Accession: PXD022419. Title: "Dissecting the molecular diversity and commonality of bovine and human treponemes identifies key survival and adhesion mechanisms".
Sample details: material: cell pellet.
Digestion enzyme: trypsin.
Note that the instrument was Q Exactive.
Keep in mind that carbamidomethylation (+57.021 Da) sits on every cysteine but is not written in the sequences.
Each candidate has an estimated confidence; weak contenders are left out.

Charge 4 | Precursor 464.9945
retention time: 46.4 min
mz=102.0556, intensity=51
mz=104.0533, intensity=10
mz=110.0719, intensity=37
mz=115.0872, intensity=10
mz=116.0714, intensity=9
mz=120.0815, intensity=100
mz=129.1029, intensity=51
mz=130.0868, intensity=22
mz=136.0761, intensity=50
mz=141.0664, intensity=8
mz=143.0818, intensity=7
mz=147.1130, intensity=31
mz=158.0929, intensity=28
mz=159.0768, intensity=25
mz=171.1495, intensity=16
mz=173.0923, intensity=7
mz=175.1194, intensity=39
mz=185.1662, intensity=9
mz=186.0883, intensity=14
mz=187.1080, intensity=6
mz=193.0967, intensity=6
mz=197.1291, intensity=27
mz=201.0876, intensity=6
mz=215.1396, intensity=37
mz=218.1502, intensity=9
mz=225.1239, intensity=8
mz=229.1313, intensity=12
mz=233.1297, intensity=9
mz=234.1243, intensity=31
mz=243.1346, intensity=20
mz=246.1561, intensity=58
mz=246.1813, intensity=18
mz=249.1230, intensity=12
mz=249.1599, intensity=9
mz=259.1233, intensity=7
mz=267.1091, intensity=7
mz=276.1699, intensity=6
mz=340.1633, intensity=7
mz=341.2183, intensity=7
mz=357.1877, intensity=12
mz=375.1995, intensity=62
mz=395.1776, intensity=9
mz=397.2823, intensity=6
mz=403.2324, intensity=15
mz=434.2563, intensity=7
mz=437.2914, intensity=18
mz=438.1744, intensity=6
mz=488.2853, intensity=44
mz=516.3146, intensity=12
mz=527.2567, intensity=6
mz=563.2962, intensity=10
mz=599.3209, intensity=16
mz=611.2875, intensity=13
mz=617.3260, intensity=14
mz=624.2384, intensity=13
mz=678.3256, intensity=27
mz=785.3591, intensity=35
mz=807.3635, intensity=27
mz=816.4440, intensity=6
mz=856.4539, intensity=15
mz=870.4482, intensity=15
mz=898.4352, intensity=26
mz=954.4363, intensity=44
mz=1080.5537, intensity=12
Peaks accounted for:
- 175.1194: y1
- 246.1561: y2
- 375.1995: y3
- 488.2853: y4
- 617.3260: y5
- 785.3591: b6
- 898.4352: b7
- 158.0929: y1-NH3
- 229.1313: y2-NH3
- 357.1877: y3-H2O
- 599.3209: y5-H2O
- 1080.5537: b9-H2O
- 234.1243: a2
- 870.4482: a7
- 115.0872: internal AA-CO
- 141.0664: internal SA-H2O
- 143.0818: internal AA
- 159.0768: internal SA
- 173.0923: internal AE-CO
- 201.0876: internal AE
- 267.1091: internal EH
- 276.1699: internal FK
- 102.0556: E immonium
- 110.0719: H immonium
- 120.0815: F immonium
First choice: NFKEHELLSAAELEAR
Confidence in the match: 90%
Chemical formula: C81H129N23O27
Calculated mass: 1855.9428 Da
Precursor error: +3.3 ppm
Intensity explained: 52%
Bonds covered: 7 of 15
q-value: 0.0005
Protein match: phenylalanine--tRNA ligase (pheS, A0A0B7GVG9)
Order not fixed by the main ion series: N1-E6, L8-A11
Likely interfering peptide: ELVVFEDEMRK (3+, m/z 465.57): y1 147.1130, b2 243.1346, y3 434.2563, y4 563.2962, y5 678.3256, y6 807.3635, y7 954.4363